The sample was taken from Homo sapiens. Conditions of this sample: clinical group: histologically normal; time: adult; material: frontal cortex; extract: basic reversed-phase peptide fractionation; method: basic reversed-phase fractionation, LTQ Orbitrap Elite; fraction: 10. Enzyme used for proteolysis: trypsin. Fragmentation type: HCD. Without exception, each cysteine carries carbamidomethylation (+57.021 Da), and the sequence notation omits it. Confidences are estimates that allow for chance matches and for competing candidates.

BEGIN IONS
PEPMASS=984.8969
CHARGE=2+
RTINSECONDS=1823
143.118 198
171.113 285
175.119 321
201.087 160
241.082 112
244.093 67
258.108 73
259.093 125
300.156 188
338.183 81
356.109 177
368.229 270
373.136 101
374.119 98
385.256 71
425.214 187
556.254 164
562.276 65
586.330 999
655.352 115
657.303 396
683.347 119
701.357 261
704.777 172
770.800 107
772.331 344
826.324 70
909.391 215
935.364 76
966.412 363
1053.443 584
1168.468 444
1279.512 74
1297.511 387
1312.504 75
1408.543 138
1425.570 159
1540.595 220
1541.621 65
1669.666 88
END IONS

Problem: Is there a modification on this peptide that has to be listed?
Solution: No, there is none to report.

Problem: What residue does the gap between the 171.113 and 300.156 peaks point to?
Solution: The residue matching the gap of 129.043 is glutamate (E), residue mass 129.043.

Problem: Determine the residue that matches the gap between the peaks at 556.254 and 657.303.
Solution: Gap 101.049: threonine (T), residue mass 101.048.

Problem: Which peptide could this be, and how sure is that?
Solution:
1) VAEEDQEDSGHDTMSYR - 0.99

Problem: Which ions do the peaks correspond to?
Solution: 175.119 (y1) | 338.183 (y2) | 425.214 (y3) | 556.254 (y4) | 657.303 (y5) | 772.331 (y6) | 909.391 (y7) | 966.412 (y8) | 1053.443 (y9) | 1168.468 (y10) | 1297.511 (y11) | 1425.570 (y12) | 1540.595 (y13) | 770.800 (y13++) | 935.364 (y16++) | 171.113 (b2) | 300.156 (b3) | 1312.504 (b12) | 1279.512 (y11-H2O) | 1408.543 (y12-NH3) | 704.777 (y12-NH3++) | 826.324 (y14-H2O++) | 143.118 (a2) | 201.087 (internal AE) | 241.082 (internal EE-H2O) | 244.093 (internal DQ) | 258.108 (internal QE) | 259.093 (internal EE) | 356.109 (internal EED-H2O) | 373.136 (internal EDQ) | 374.119 (internal EED)

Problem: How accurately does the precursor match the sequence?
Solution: Theory gives m/z 984.8974; the error is then -0.5 ppm.

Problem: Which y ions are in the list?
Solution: y1, y2, y3, y4, y5, y6, y7, y8, y9, y10, y11, y12, y13 and y16.

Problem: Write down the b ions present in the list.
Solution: b2, b3 and b12.

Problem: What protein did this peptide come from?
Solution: Phosphatidylinositol 3,4,5-trisphosphate-dependent Rac exchanger 1 protein (PREX1, Q8TCU6), residues 1151 to 1167.